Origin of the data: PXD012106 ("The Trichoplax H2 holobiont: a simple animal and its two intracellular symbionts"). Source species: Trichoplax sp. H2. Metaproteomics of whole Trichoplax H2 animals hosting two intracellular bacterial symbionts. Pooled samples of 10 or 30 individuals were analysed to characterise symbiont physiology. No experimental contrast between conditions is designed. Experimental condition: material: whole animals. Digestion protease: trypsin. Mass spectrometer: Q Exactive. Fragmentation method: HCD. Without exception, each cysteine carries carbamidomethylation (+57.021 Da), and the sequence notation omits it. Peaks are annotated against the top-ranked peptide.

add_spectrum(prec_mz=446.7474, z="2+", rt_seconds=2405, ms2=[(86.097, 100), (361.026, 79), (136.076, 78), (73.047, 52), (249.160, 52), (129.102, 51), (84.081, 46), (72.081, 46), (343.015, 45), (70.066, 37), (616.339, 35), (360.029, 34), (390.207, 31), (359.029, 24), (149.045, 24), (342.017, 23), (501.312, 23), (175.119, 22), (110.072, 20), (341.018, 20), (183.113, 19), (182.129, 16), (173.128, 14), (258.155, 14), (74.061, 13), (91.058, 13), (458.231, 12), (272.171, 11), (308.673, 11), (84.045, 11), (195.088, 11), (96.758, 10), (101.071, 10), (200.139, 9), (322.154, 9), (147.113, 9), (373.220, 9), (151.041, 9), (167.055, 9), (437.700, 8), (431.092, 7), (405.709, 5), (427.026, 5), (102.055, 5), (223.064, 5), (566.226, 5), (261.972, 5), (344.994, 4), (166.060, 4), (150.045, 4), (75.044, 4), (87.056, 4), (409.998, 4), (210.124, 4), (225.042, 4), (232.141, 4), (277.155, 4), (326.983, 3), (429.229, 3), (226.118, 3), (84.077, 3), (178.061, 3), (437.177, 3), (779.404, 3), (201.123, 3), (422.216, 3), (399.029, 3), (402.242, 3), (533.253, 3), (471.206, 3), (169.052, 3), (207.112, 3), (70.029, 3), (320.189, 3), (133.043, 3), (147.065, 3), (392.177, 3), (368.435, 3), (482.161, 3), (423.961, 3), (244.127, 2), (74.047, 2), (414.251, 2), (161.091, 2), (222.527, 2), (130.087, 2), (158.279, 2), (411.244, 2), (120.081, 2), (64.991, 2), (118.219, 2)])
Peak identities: y1 +R = 175.119 | y2 +P = 272.171 | y3 +T = 373.220 | y4 +K = 501.312 | y5 +D = 616.339 | y5 2+ = 308.673 | y6 +Y = 779.404 | y6 2+ = 390.207 | b2 +LY = 277.155 | b3 +D = 392.177 | a2 = 249.160 | imm(P) = 70.066 | imm(T) = 74.061 | imm(K-NH3) = 84.081 | imm(L/I) = 86.097 | imm(Y) = 136.076
Candidate sequences:
- LYDKTPR (prob. 0.99)
Mods: none
Calculated monoisotopic mass: 891.4814 Da
Error: -1.3 ppm
Share of listed intensity explained: 39%
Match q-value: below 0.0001
Source protein: Coatomer subunit zeta (TRIADDRAFT_63405, B3S8Q3)
Residues: 48-54
Observed mass: 891.480 Da
Order not fixed by the main ion series: none